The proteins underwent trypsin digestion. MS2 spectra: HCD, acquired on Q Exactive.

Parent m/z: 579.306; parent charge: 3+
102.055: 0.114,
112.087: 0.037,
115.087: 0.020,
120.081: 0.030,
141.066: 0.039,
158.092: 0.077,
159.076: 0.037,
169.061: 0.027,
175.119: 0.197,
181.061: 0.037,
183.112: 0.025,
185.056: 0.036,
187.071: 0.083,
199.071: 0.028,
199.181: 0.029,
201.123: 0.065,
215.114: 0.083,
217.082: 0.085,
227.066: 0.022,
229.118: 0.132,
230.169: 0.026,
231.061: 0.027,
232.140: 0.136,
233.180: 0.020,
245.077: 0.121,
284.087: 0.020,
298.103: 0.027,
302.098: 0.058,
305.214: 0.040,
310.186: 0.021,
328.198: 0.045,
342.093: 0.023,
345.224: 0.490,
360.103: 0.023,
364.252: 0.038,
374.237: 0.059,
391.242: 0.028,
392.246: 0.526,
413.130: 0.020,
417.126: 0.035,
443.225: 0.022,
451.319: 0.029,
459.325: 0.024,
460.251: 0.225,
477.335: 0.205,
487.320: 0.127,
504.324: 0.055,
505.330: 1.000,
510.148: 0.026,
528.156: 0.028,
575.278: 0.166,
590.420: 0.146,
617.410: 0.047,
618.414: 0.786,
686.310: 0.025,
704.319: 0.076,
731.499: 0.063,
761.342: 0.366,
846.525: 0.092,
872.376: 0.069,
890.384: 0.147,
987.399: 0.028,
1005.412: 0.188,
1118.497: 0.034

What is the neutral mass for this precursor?
1734.896 Da [(m/z − 1.00728) × 3].

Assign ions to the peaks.
E immonium = 102.055, R-17 immonium = 112.087, y1-17 = 158.092, internal-EG-28 = 159.076, internal-EG-18 = 169.061, y1 = 175.119, internal-EG = 187.071, internal-ID-28 = 201.123, y2-17 = 215.114, internal-DE-28 = 217.082, internal-DE-18 = 227.066, internal-ID = 229.118, internal-DD = 231.061, y2 = 232.140, internal-DE = 245.077, internal-DEG-18 = 284.087, internal-DEG = 302.098, cleaved tag = 305.214, y3-17 = 328.198, internal-EDD-18 = 342.093, y3 = 345.224, internal-EDD = 360.103, a1 = 364.252, b1 = 392.246, internal-GEDD = 417.126, y4-17 = 443.225, y4 = 460.251, a2 = 477.335, b2-18 = 487.320, b2 = 505.330, y5 = 575.278, a3 = 590.420, b3 = 618.414, y6-18 = 686.310, y6 = 704.319, b4 = 731.499, y7 = 761.342, b5 = 846.525, y8-18 = 872.376, y8 = 890.384, y9-18 = 987.399, y9 = 1005.412, y10 = 1118.497

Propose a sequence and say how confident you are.
(tmtpro)-SLIIDEGEDDLGR, firm, 99%

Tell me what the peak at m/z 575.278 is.
Identity of m/z 575.278: y5 - the last 5 residues (DDLGR), charge 1+.